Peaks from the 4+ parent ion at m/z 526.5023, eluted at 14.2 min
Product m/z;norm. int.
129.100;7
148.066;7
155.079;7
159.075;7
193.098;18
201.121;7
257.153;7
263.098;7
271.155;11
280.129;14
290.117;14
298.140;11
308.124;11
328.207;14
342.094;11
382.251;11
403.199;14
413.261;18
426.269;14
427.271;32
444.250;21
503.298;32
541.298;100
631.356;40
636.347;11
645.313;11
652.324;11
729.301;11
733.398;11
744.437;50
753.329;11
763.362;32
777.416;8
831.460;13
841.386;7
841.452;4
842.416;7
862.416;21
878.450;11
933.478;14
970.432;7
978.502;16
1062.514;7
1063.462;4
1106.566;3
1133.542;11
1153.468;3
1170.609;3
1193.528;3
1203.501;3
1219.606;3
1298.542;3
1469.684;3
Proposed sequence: KYVDEQVAEAENDAPPEAK
Chance of being right: 90%
Calculated mass: 2101.9804 Da
Error: -0.1 ppm
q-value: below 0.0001
Neutral mass: 2101.980 Da
Residues whose order the peaks leave open: K1-Q6, E11-A14, P16-K19
Assignments: {"541.298": "y5", "763.362": "b6", "444.250": "y4", "862.416": "b7", "280.129": "int. PEA-18", "933.478": "b8", "271.155": "y5^2", "298.140": "int. PEA", "1133.542": "b10", "201.121": "y2-17", "970.432": "y9", "1062.514": "b9"}

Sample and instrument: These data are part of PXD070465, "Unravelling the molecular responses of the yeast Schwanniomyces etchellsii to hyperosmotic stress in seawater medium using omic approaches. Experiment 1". Recorded for this sample: organism: Schwanniomyces etchellsii; strain: CECT 11406; material: yeast cells. Proteins were digested with trypsin. Acquisition was done on TripleTOF 6600+.